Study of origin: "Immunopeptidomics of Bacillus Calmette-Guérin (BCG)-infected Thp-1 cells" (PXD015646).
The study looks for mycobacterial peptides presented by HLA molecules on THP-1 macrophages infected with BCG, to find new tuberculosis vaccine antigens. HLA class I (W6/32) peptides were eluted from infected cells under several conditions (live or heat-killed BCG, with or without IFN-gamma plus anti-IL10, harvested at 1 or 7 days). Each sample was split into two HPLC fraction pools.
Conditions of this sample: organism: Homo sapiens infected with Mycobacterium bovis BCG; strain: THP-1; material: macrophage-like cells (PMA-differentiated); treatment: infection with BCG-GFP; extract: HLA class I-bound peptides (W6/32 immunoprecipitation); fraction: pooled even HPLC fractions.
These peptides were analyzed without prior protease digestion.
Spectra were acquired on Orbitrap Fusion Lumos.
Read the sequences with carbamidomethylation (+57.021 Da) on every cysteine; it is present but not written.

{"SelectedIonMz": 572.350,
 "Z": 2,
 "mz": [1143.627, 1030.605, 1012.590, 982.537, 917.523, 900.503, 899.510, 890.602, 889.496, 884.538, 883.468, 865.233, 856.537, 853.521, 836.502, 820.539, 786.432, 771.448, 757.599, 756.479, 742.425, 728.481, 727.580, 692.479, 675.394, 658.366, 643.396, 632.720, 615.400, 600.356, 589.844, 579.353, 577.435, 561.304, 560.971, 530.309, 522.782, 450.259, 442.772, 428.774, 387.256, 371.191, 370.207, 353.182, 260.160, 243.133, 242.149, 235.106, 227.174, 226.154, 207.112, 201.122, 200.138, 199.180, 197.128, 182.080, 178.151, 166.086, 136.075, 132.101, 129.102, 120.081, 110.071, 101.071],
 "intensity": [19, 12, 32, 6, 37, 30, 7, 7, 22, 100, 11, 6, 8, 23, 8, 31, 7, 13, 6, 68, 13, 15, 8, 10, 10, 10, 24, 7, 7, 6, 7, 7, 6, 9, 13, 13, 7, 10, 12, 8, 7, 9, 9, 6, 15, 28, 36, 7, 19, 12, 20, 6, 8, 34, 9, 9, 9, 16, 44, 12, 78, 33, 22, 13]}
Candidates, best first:
1) LLM[+15.9949]RLLQQL [0.99]
Calculated mass: 1142.6846 Da | Share of listed intensity explained: 53% | Bond coverage: 7 of 8 | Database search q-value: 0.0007 | Protein match: Solute carrier family 2, facilitated glucose transporter member 6 (SLC2A6, Q9UGQ3)
What each peak is:
* 132.101 = y1
* 260.160 = y2
* 917.523 = y7
* 1030.605 = y8
* 227.174 = b2
* 530.309 = b4
* 643.396 = b5
* 756.479 = b6
* 884.538 = b7
* 442.772 = b7++
* 1012.590 = b8
* 242.149 = y2-H2O
* 243.133 = y2-NH3
* 370.207 = y3-H2O
* 371.191 = y3-NH3
* 853.521 = y7-CH4SO
* 900.503 = y7-NH3
* 692.479 = b6-CH4SO
* 820.539 = b7-CH4SO
* 199.180 = a2
* 615.400 = a5
* 728.481 = a6
* 856.537 = a7
* 101.071 = immonium Q